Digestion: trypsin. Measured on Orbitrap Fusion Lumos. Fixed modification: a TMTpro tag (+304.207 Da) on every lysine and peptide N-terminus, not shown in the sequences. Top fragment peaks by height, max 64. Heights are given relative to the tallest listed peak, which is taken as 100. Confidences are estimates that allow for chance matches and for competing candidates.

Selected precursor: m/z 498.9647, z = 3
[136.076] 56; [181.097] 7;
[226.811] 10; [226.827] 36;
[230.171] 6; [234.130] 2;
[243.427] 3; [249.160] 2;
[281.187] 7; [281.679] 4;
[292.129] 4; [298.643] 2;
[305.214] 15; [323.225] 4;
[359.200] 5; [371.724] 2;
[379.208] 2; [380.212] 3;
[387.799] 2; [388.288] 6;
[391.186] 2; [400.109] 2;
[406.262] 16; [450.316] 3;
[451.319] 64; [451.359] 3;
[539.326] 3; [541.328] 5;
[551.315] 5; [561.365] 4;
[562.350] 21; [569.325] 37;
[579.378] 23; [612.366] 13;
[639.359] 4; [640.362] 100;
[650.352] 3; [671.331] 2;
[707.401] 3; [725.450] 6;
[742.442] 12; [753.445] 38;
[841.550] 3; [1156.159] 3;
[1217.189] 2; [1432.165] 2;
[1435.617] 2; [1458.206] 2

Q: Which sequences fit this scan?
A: TYAIYQK (0.99)

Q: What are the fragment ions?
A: 136.076 is imm(Y), 281.679 is y2-NH3++, 292.129 is int. YQ, 305.214 is tag ion, 371.724 is y3++, 406.262 is b1, 451.319 is y1, 541.328 is a2, 551.315 is b2-H2O, 561.365 is y2-H2O, 562.350 is y2-NH3, 569.325 is b2, 579.378 is y2, 612.366 is a3, 640.362 is b3, 725.450 is a4, 742.442 is y3, 753.445 is b4

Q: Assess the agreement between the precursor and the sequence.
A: Theoretical m/z 498.9652; mass error -1.1 ppm.

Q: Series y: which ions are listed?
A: y1, y2 and y3.

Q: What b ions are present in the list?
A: b1, b2, b3 and b4.

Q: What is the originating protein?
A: Adventurous gliding motility protein U (Bd2374, Q6MKL4), residues 475 to 481.